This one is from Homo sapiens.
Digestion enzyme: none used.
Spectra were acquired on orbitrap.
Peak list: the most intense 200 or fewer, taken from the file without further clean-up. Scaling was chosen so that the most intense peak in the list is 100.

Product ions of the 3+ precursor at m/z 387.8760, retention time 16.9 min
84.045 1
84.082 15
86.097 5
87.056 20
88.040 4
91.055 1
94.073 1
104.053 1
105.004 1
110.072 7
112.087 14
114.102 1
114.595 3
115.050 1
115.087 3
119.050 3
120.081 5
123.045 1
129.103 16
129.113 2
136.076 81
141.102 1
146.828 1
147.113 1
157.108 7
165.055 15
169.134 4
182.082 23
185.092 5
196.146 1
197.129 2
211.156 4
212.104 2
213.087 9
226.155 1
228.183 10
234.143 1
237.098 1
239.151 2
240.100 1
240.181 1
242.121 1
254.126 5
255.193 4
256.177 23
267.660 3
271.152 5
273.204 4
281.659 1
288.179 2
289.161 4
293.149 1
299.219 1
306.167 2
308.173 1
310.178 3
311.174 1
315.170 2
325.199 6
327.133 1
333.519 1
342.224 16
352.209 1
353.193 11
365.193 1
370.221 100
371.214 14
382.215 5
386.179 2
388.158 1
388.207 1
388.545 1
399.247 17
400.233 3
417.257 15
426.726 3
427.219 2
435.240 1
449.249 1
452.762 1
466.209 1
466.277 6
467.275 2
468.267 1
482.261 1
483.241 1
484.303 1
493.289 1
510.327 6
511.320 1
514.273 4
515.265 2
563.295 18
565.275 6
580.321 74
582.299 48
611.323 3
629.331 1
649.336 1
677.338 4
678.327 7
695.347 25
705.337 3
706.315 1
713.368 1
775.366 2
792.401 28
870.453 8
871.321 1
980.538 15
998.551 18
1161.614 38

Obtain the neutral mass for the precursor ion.
It comes to 1160.606 Da, via (m/z − 1.00728) × 3.

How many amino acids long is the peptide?
Length: 9 residues.

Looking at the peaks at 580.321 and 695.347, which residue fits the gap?
Delta = 115.026; match: aspartate (D) (residue mass 115.027).

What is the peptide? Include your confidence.
- RVNPDNRKY, probability 0.99

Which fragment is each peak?
* 84.08 = imm(K-NH3)
* 87.06 = imm(N)
* 88.04 = imm(D)
* 112.09 = imm(R-NH3)
* 120.08 = b2-NH3++
* 129.11 = a1
* 136.08 = imm(Y)
* 182.08 = y1
* 185.09 = int. PD-CO
* 212.10 = int. NP
* 213.09 = int. PD
* 228.18 = a2
* 234.14 = b4++
* 239.15 = b2-NH3
* 256.18 = b2
* 271.15 = int. NR
* 293.15 = y2-NH3
* 310.18 = y2
* 311.17 = int. VNP
* 327.13 = int. NPD
* 342.22 = a3
* 352.21 = b3-H2O
* 353.19 = b3-NH3
* 370.22 = b3
* 386.18 = int. DNR
* 399.25 = int. NRK
* 426.73 = b7++
* 449.25 = y3-NH3
* 466.28 = y3
* 482.26 = b8-NH3++
* 514.27 = int. DNRK
* 563.30 = y4-NH3
* 565.28 = b5-NH3
* 580.32 = y4
* 582.30 = b5
* 611.32 = int. PDNRK
* 677.34 = y5-H2O
* 678.33 = b6-H2O
* 695.35 = y5
* 792.40 = y6
* 980.54 = b8
* 1161.61 = prec